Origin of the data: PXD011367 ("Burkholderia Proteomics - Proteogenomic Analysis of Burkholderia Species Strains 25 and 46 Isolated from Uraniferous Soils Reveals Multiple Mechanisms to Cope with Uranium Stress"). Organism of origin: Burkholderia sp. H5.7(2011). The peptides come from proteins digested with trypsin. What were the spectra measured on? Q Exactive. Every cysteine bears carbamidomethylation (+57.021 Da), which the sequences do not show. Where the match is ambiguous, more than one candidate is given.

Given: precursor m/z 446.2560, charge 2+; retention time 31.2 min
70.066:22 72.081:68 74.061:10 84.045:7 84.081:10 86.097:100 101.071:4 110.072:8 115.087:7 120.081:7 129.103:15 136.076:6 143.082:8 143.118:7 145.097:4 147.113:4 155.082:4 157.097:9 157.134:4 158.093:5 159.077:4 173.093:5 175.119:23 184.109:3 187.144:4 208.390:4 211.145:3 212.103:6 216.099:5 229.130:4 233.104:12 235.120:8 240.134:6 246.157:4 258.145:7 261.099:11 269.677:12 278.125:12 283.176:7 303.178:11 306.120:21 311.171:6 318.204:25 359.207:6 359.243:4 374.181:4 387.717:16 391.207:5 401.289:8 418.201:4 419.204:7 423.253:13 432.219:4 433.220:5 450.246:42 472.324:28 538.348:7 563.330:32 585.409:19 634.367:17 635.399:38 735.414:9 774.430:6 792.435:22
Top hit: VGTAIFGAR
Posterior probability: 0.99
Mods: none
Elemental formula: C40H66N12O11
Monoisotopic mass: 890.4974 Da
Precursor error: +0.1 ppm
Matched intensity: 55%
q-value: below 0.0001
Order not shown by the fragments: none
Assigned peaks: 72.081 imm(V) | 74.061 imm(T) | 86.097 imm(L/I) | 120.081 imm(F) | 129.103 a2 | 145.097 TA-CO internal | 155.082 TA-H2O internal | 157.097 b2 | 158.093 y1-NH3 | 159.077 GT internal | 173.093 TA internal | 175.119 y1 | 229.130 y2-NH3 | 240.134 b3-H2O | 246.157 y2 | 258.145 b3 | 303.178 y3 | 311.171 b4-H2O | 359.207 y7-H2O^2+ | 387.717 y8-H2O^2+ | 433.220 y4-NH3 | 450.246 y4 | 563.330 y5 | 634.367 y6 | 735.414 y7 | 774.430 y8-H2O | 792.435 y8